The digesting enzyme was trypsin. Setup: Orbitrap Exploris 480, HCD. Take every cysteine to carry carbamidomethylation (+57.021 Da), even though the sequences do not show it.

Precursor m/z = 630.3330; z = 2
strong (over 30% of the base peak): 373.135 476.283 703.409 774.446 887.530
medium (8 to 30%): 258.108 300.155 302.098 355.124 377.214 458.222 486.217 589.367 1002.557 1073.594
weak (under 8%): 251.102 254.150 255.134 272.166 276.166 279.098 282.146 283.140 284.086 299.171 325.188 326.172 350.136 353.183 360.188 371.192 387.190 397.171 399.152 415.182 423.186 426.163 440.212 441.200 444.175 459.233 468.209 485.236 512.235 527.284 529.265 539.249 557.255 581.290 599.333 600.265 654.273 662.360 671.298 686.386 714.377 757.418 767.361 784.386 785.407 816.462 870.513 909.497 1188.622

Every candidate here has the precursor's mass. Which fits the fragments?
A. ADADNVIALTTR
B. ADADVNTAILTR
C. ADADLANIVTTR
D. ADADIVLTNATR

Answer: C

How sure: secure
What each peak is: 258.108 (b3), 276.166 (y2), 299.171 (int. LAN), 300.155 (int. ADL), 302.098 (int. DAD), 355.124 (b4-H2O), 360.188 (y3-NH3), 371.192 (int. ADLA), 373.135 (b4), 377.214 (y3), 415.182 (int. DADL), 458.222 (a5), 468.209 (b5-H2O), 476.283 (y4), 486.217 (b5), 529.265 (a6), 539.249 (b6-H2O), 557.255 (b6), 589.367 (y5), 654.273 (b7-NH3), 671.298 (b7), 686.386 (y6-NH3), 703.409 (y6), 757.418 (y7-NH3), 767.361 (b8-NH3), 774.446 (y7), 784.386 (b8), 887.530 (y8), 1002.557 (y9), 1073.594 (y10), 1188.622 (y11)